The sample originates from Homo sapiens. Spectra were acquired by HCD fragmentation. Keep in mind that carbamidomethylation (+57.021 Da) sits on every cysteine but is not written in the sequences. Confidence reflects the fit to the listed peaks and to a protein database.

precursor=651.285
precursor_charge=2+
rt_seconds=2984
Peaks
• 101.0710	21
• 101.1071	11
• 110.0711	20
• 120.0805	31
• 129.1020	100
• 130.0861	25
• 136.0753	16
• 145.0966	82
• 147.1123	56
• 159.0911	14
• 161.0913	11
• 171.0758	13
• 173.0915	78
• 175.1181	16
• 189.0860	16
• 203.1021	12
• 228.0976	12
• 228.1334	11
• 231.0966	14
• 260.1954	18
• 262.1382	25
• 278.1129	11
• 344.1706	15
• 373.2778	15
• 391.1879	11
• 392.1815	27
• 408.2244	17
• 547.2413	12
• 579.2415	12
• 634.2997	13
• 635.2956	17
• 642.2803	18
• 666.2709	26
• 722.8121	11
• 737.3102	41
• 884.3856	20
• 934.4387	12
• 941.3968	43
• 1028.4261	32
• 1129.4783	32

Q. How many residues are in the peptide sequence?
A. 13 residues.

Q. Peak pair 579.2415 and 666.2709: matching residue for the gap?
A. They sit 87.0294 apart, and that matches serine (S) (residue mass 87.0320).

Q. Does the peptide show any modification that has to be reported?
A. The answer is no.

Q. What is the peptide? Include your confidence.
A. TATSGFASGMEDK
ID confidence: 0.99
Could also be: n/a

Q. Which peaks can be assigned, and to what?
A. y1+ at 147.1123, y2+ at 262.1382, y5+ at 579.2415, y6+ at 666.2709, y7+ at 737.3102, y8+ at 884.3856, y9+ at 941.3968, y10+ at 1028.4261, y11+ at 1129.4783, b2+ at 173.0915, y1-H2O+ at 129.1020, y1-NH3+ at 130.0861, a2+ at 145.0966, prec-H2O++ at 642.2803, int. TS-CO at 161.0913, int. TS-H2O at 171.0758, int. TS at 189.0860, imm. K at 101.1071, imm. F at 120.0805

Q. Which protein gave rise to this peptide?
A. WW domain-containing adapter protein with coiled-coil (WAC, Q9BTA9), residues 195 to 207.